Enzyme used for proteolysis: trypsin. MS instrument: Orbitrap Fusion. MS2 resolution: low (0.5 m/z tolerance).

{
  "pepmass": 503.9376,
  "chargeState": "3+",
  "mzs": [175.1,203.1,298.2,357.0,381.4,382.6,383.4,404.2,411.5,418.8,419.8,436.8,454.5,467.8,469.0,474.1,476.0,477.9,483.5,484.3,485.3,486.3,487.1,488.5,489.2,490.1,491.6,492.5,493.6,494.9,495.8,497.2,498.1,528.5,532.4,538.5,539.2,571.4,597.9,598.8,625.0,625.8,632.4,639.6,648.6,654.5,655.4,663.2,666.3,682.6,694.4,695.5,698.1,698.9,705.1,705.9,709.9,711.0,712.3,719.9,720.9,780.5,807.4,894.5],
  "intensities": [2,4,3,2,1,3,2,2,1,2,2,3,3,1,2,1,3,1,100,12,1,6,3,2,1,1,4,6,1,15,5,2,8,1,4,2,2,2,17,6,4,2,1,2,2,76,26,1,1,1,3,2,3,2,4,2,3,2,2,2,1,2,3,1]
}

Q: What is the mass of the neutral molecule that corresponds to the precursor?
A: It is 1508.791 Da, since (m/z − 1.00728) × 3 gives that value.

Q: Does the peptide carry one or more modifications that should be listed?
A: No modifications to list.

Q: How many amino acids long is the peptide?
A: It has 13 residues.

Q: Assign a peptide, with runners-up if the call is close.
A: TTIMLADLNDFKK (prob. 99%)

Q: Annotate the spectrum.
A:
a2 175.1
b2 203.1
b3-H2O 298.2
y3-H2O 404.2
y8²⁺ 476.0
y10²⁺ 597.9
y11²⁺ 654.5
y12²⁺ 705.1

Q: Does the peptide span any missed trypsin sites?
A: Yes: after K12 (1 in all).